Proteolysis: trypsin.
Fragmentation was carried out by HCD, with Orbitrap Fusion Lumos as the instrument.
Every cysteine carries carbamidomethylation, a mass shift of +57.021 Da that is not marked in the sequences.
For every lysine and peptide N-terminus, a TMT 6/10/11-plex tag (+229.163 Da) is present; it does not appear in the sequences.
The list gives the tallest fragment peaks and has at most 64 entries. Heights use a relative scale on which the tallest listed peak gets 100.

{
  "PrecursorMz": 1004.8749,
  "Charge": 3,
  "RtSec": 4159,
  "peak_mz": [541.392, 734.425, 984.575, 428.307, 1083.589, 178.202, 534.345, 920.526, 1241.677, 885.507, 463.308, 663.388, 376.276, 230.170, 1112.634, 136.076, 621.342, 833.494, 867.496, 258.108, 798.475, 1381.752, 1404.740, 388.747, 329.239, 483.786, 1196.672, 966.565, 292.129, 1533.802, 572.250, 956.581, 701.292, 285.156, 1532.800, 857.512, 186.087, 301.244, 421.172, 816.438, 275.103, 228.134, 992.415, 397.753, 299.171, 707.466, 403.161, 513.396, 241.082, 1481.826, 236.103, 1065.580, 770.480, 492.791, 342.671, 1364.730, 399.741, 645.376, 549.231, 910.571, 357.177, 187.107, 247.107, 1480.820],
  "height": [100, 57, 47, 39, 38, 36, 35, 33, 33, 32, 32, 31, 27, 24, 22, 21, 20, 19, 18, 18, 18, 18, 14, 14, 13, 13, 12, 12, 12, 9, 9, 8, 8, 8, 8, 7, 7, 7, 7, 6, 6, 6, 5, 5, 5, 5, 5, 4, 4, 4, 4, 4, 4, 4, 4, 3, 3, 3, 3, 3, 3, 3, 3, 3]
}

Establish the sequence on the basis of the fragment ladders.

Since the precursor at m/z 1004.8749 has charge 3+, its neutral mass is 3011.603 Da.

y series, C-terminal residue first, counted from water plus a proton (19.018):
y1 376.276: +357.258 = K(+229.16)
y2 463.308: +87.032 = S
y3 534.345: +71.037 = A
y4 663.388: +129.043 = E
y5 734.425: +71.037 = A
y6 833.494: +99.069 = V
y7 920.526: +87.032 = S
y8 1083.589: +163.063 = Y
y9 1196.672: +113.083 = L/I
y11 1381.752: +185.080 = perhaps A + N, or G + Q (order unknown)
y12 1480.820: +99.068 = V
Taking the last y ion from MH+ leaves 1531.79 = a gap, left open

Beginning at a proton (1.007), read the b ions from the N-terminus:
b1 329.239: +328.232 = V with the terminal +229.16
b2 428.307: +99.068 = V
b3 541.392: +113.085 = L/I
b5 798.475: +257.083 = perhaps C(+57.02) + P, or E + Q (order unknown)
b6 885.507: +87.032 = S
b7 984.575: +99.068 = V
b8 1112.634: +128.059 = Q
b9 1241.677: +129.043 = E
b10 1404.740: +163.063 = Y
b11 1532.800: +128.060 = Q

So far the sequence reads VVL<257.083>SVQEYQV<185.080>LYSVAEASK, with masses in place of the unread parts. L is written for L/I.

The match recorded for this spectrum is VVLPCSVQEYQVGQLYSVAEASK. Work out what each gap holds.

257.083 Da is PC[+57.0215], whose residues add up to 257.083.
185.080 Da is GQ, whose residues add up to 185.080.
Total: 3011.604 Da calculated, 3011.603 Da from the precursor.

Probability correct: 99%
Fragment assignments: 541.392 (b3), 734.425 (y5), 984.575 (b7), 428.307 (b2), 1083.589 (y8), 534.345 (y3), 920.526 (y7), 1241.677 (b9), 885.507 (b6), 463.308 (y2), 663.388 (y4), 376.276 (y1), 230.170 (intact tag), 1112.634 (b8), 136.076 (Y immonium), 833.494 (y6), 867.496 (b6-H2O), 258.108 (internal QE), 798.475 (b5), 1381.752 (y11), 1404.740 (b10), 329.239 (b1), 1196.672 (y9), 966.565 (b7-H2O), 292.129 (internal YQ), 1533.802 (b11 M+1), 572.250 (internal PCSVQ), 956.581 (a7), 701.292 (internal PCSVQE), 285.156 (internal QVG), 1532.800 (b11), 857.512 (a6), 186.087 (internal GQ), 301.244 (a1), 421.172 (internal QEY), 228.134 (internal VQ), 299.171 (internal GQL), 403.161 (internal QEY-H2O), 513.396 (a3), 1481.826 (y12 M+1), 1065.580 (y8-H2O), 770.480 (a5), 1364.730 (y11-NH3), 645.376 (y4-H2O), 549.231 (internal QEYQ), 357.177 (internal VQE), 187.107 (internal SV), 1480.820 (y12)